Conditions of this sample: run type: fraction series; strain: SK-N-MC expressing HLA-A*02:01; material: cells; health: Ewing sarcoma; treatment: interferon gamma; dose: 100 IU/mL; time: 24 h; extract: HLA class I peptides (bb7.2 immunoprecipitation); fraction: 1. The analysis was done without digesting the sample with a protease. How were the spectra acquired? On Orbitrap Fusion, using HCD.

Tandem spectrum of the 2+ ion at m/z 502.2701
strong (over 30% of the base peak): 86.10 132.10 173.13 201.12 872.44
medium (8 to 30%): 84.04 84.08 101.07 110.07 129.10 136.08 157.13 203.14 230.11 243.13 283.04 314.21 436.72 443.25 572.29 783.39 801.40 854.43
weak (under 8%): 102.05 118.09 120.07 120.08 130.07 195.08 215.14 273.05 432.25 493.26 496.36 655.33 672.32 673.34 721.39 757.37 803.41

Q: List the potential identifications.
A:
- SLLEETQAI (confidence 99%)

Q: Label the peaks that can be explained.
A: y(1) = 132.10 | y(2) = 203.14 | y(4) = 432.25 | y(7) = 803.41 | b(2) = 201.12 | b(3) = 314.21 | b(4) = 443.25 | b(5) = 572.29 | b(6) = 673.34 | b(7) = 801.40 | b(8) = 872.44 | y(6)-H2O = 672.32 | b(6)-H2O = 655.33 | b(7)-H2O = 783.39 | b(8)-H2O = 854.43 | a(2) = 173.13 | p-H2O^2+ = 493.26 | int(LE-CO) = 215.14 | int(TQ) = 230.11 | int(LE) = 243.13 | E-H2O immonium = 84.04 | L/I immonium = 86.10 | Q immonium = 101.07 | E immonium = 102.05

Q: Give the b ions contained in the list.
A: b2, b3, b4, b5, b6, b7 and b8.

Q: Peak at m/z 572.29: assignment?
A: The peak at m/z 572.29 comes from b(5), that is, the first 5 residues (SLLEE), charge 1+.